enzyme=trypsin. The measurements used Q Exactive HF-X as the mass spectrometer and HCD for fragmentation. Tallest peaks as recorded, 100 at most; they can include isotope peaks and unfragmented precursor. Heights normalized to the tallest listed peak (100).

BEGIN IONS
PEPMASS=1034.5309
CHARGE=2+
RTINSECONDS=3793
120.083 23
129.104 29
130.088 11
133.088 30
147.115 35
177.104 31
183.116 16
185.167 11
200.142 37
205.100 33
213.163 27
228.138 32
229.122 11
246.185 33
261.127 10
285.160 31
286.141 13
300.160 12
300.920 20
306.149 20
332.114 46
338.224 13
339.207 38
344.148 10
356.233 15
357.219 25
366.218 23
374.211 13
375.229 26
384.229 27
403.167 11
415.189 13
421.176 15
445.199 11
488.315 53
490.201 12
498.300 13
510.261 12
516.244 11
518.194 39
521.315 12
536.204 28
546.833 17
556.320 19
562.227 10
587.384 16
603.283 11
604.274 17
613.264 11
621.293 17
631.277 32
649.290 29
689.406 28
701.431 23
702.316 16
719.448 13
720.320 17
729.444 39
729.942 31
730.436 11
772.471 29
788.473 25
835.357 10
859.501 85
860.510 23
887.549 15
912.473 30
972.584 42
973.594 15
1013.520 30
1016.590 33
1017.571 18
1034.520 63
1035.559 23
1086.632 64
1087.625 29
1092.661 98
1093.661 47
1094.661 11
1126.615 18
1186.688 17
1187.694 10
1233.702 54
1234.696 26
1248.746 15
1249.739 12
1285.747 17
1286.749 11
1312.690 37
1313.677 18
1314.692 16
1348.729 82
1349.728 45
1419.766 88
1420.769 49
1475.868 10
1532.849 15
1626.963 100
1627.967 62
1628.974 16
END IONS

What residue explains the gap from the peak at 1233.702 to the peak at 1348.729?
Gap: 115.027 | Match: aspartate (D) | Residue mass: 115.027

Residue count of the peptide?
Peptide length = 19 residues.

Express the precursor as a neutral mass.
A neutral mass of 2067.047 Da follows from (m/z − 1.00728) × 2.

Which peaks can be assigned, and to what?
- y1, 147.115
- y2, 246.185
- y3, 375.229
- y4, 488.315
- y5, 587.384
- y6, 701.431
- y7, 772.471
- y8, 859.501
- y9, 972.584
- y10, 1086.632
- y11, 1233.702
- y12, 1348.729
- y13, 1419.766
- y14, 1532.849
- b2, 205.100
- b3, 306.149
- b4, 421.176
- b5, 536.204
- b6, 649.290
- b7, 720.320
- b8, 835.357
- y1-H2O, 129.104
- y1-NH3, 130.088
- y3-H2O, 357.219
- b4-H2O, 403.167
- b5-H2O, 518.194
- b6-H2O, 631.277
- b7-H2O, 702.316
- a2, 177.104
- a6, 621.293
- internal VL-CO, 185.167
- internal NL-CO, 200.142
- internal VL, 213.163
- internal NL, 228.138
- internal DL, 229.122
- internal ANV, 285.160
- internal DLA, 300.160
- internal TDD, 332.114
- internal DDL, 344.148
- internal DDLA, 415.189
- internal TDDL, 445.199
- Imm-F, 120.083
- y8 13C, 860.510
- y9 13C, 973.594
- y11 13C, 1234.696
- y12 13C, 1349.728
- y13 13C, 1420.769

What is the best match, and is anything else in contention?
{"GFTDDLADFNLSANVLEVK": 0.99}

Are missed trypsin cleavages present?
Count: 0.

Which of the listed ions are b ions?
b2, b3, b4, b5, b6, b7 and b8.

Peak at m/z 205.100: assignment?
Ion: b2. m/z: 205.100. Corresponds to the first 2 residues (GF), charge 1+.